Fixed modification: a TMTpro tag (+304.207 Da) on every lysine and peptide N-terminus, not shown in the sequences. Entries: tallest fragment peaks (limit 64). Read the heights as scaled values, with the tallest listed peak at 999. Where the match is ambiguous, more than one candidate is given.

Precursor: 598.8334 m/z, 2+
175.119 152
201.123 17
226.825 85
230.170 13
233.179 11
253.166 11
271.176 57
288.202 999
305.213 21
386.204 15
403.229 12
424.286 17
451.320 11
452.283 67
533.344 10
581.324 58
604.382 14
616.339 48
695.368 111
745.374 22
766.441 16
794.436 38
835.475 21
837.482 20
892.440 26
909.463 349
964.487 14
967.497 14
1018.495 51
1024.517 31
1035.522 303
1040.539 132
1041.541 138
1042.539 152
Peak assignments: 288.202 is y2 | 909.463 is b5 | 175.119 is y1 | 695.368 is b3 | 452.283 is b1 | 581.324 is b2 | 271.176 is y2-NH3 | 616.339 is y5 | 794.436 is b4 | 892.440 is b5-NH3 | 305.213 is cleaved tag | 424.286 is a1 | 766.441 is a4 | 386.204 is y3-NH3 | 403.229 is y3
Peptide call: FENVDIR
How sure: 99%
Calculated monoisotopic mass: 1195.6522 Da; Precursor error: +0.1 ppm; Intensity explained: 65%; Species: Bdellovibrio bacteriovorus; Observed mass: 1195.652 Da

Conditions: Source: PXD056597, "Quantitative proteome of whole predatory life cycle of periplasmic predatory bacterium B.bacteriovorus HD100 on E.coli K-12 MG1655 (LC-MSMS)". The specimen is from Bdellovibrio bacteriovorus HD100. The digesting enzyme was trypsin. Instrument: Orbitrap Fusion Lumos.